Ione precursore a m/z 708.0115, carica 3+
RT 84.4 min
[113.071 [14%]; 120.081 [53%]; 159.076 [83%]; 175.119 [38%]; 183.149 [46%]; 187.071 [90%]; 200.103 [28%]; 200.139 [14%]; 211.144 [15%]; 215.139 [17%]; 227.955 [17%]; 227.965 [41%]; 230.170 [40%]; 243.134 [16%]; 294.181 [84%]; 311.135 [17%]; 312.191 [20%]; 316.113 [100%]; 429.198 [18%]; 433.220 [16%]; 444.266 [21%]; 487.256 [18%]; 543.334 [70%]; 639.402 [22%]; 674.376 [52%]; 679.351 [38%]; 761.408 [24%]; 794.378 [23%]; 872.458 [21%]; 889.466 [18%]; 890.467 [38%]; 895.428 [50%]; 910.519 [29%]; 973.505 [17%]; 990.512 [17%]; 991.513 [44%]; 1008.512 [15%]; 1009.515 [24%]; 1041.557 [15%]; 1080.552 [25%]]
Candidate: DAEIVGMAQQALTDTQFGAR, probability 0.90
PTMs: none
Formula: C89H144N26O32S
Precursor error: -1.6 ppm
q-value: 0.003
Ion assignments:
[113.071 [14%] (unassigned); 120.081 [53%] (imm. F); 159.076 [83%] (a2); 175.119 [38%] (y1); 183.149 [46%] (unassigned); 187.071 [90%] (b2); 200.103 [28%] (internal-AQ); 200.139 [14%] (unassigned); 211.144 [15%] (unassigned); 215.139 [17%] (internal-LT); 227.955 [17%] (unassigned); 227.965 [41%] (unassigned); 230.170 [40%] (unassigned); 243.134 [16%] (internal-EI); 294.181 [84%] (unassigned); 311.135 [17%] (unassigned); 312.191 [20%] (unassigned); 316.113 [100%] (b3); 429.198 [18%] (b4); 433.220 [16%] (y4-NH3); 444.266 [21%] (unassigned); 487.256 [18%] (unassigned); 543.334 [70%] (unassigned); 639.402 [22%] (unassigned); 674.376 [52%] (unassigned); 679.351 [38%] (y6); 761.408 [24%] (unassigned); 794.378 [23%] (y7); 872.458 [21%] (unassigned); 889.466 [18%] (unassigned); 890.467 [38%] (unassigned); 895.428 [50%] (y8); 910.519 [29%] (unassigned); 973.505 [17%] (unassigned); 990.512 [17%] (unassigned); 991.513 [44%] (unassigned); 1008.512 [15%] (y9); 1009.515 [24%] (unassigned); 1041.557 [15%] (unassigned); 1080.552 [25%] (unassigned)]

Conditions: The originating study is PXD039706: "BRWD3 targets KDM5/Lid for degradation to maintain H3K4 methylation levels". Material from Drosophila melanogaster was analysed. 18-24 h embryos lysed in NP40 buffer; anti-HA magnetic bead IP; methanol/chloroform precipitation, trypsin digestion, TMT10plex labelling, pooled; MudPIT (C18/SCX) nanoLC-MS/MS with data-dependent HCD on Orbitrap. Experimental condition: material: embryos; time: 18-24 h after egg laying; extract: anti-HA immunoprecipitation; mixed conditions: BRWD3-HA IP and Oregon-R control IP, 3 replicates each. Protease: trypsin. The spectra come from Orbitrap Fusion, and fragmentation was by HCD.